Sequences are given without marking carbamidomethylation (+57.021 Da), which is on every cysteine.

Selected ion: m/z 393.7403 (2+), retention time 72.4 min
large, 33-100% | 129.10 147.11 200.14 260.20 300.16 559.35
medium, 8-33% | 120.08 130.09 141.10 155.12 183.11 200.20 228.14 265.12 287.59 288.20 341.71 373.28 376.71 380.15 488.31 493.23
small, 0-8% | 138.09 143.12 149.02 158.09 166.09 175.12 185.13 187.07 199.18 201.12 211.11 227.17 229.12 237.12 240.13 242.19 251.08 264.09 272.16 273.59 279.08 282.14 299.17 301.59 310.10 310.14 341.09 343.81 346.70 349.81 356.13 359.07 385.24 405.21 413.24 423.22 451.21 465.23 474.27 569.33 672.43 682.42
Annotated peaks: 147.11 y(1) +K, 260.20 y(2) +L, 373.28 y(3) +I, 488.31 y(4) +D, 559.35 y(5) +A, 672.43 y(6) +L, 228.14 b(2) +NL, 299.17 b(3) +A, 129.10 y(1)-H2O, 130.09 y(1)-NH3, 242.19 y(2)-H2O, 211.11 b(2)-NH3, 282.14 b(3)-NH3, 200.14 a(2), 185.13 internal LA, 187.07 internal AD, 199.18 internal IL-CO, 201.12 internal DI-CO, 227.17 internal IL, 229.12 internal DI, 300.16 internal LAD, 413.24 internal LADI
Hits:
1) NLADILK (confidence 99%)
Calculated monoisotopic mass: 785.4647 Da
Mass error: +1.7 ppm
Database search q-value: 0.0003
Organism: Chlamydomonas reinhardtii
Precursor neutral mass: 785.466 Da
Termini: one end was not made by the enzyme

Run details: Sample organism: Chlamydomonas reinhardtii. Conditions of this sample: strain: 21gr (CC-1690, mt+); genotype: wild type; material: cilia. Digestion of the proteins employed trypsin. Setup: Q Exactive HF, HCD.